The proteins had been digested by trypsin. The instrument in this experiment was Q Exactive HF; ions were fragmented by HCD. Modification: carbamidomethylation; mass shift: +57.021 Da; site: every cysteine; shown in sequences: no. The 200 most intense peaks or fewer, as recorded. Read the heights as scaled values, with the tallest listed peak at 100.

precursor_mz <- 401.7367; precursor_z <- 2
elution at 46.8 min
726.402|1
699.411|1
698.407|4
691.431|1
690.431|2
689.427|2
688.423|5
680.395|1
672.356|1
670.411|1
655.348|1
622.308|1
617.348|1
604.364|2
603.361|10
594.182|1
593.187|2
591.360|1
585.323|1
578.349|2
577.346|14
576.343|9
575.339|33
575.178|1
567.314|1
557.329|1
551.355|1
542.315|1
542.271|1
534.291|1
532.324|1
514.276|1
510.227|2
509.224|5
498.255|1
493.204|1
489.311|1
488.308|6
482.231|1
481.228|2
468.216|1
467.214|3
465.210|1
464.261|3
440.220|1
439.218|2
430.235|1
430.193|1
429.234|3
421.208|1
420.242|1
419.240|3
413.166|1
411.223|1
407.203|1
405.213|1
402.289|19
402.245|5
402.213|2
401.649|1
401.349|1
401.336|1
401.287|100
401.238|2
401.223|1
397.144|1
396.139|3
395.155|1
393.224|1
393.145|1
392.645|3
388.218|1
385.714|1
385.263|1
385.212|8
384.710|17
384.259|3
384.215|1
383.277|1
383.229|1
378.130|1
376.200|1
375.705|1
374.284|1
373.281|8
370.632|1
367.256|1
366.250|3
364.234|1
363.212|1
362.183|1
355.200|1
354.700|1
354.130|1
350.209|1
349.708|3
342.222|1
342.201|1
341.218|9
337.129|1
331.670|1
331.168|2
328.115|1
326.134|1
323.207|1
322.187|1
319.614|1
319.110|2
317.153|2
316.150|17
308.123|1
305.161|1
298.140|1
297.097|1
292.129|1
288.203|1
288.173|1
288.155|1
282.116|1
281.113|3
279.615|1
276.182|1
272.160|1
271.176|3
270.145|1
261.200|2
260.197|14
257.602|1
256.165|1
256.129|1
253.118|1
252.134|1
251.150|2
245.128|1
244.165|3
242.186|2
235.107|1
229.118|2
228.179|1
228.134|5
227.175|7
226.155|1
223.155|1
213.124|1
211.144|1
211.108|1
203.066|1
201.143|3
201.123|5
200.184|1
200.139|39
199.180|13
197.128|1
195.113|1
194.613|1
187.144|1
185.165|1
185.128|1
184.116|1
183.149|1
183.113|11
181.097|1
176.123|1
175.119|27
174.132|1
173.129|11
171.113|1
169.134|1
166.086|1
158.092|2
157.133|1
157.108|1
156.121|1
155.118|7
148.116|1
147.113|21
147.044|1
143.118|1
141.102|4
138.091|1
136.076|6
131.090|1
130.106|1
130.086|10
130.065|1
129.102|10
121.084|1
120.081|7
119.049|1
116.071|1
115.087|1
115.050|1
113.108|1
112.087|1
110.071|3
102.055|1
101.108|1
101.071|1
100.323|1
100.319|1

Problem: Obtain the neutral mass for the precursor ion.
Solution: That works out to 801.459 Da: (m/z − 1.00728) × 2.

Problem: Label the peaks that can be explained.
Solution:
101.108  Imm-K
129.102  y1-H2O+
130.086  y1-NH3+
130.106  y1-H2O+ 13C
131.090  y1-NH3+ 13C
147.113  y1+
148.116  y1+ 13C
200.139  a2+
201.143  a2+ 13C
211.108  b2-NH3+
228.134  b2+
242.186  y2-H2O+
260.197  y2+
261.200  y2+ 13C
288.173  y5++
298.140  b3-NH3+
316.150  int. LSD
317.153  int. LSD 13C
342.201  int. DLL
373.281  y3+
374.284  y3+ 13C
393.224  precursor-NH3++
413.166  b4-NH3+
429.234  int. LSDL
430.193  b4+
430.235  int. LSDL 13C
488.308  y4+
489.311  y4+ 13C
557.329  y5-H2O+
575.339  y5+
576.343  y5+ 13C
670.411  y6-H2O+
688.423  y6+
689.427  y6+ 13C

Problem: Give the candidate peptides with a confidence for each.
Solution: NLSDLLK
Reliability: very high, 98%